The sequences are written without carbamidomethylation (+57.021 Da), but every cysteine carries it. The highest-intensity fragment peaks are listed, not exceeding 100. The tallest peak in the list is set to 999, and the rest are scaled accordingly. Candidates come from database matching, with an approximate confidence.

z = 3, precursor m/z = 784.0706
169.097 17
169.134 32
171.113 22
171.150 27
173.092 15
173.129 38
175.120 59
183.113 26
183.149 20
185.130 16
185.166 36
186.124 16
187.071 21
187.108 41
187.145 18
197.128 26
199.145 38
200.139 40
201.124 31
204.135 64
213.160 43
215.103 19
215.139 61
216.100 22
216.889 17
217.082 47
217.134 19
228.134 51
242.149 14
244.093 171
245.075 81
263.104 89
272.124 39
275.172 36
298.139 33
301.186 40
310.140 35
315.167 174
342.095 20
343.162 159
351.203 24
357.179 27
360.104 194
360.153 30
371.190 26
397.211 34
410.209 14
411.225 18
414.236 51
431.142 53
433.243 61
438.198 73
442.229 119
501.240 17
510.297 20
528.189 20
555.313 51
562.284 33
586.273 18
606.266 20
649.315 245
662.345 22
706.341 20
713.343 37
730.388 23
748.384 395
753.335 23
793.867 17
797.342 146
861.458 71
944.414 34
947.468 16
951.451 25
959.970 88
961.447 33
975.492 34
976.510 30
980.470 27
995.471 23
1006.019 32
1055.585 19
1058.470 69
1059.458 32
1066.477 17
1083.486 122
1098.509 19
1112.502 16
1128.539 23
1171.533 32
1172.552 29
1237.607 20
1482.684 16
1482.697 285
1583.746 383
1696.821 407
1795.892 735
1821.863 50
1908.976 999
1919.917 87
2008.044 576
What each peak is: 175.120: y1 | 1083.486: y10 | 713.343: y12^2+ | 1482.697: y13 | 1583.746: y14 | 1696.821: y15 | 1795.892: y16 | 1908.976: y17 | 2008.044: y18 | 244.093: b3 | 343.162: b4 | 442.229: b5 | 555.313: b6 | 216.100: a3 | 315.167: a4 | 414.236: a5 | 171.150: int VV-28 | 185.166: int VI-28 | 187.108: int DV-28 | 187.145: int LT-28 | 197.128: int LT-18 | 199.145: int VV | 213.160: int VI | 215.103: int DV | 215.139: int LT | 272.124: int GDV | 371.190: int GDVV
Suggested sequence: AGDVVIVLTGWRPGSGYTNTMR (0.90)
Modified residues: none
Precursor error: +0.0 ppm
Share of listed intensity explained: 59%
Protein match: Pyruvate kinase PKM isoform X1 (pkma, A0AC58HSQ6)
Position in protein: 529-550

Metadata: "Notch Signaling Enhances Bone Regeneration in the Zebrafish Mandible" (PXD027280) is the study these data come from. Source species: Danio rerio. The sample: material: regenerating mandible tissue. Digestion protease: trypsin. Measurements were performed with Q Exactive HF as the instrument. The peak lists were processed by MaxQuant, which moves fragments of known charge to their 1+ m/z.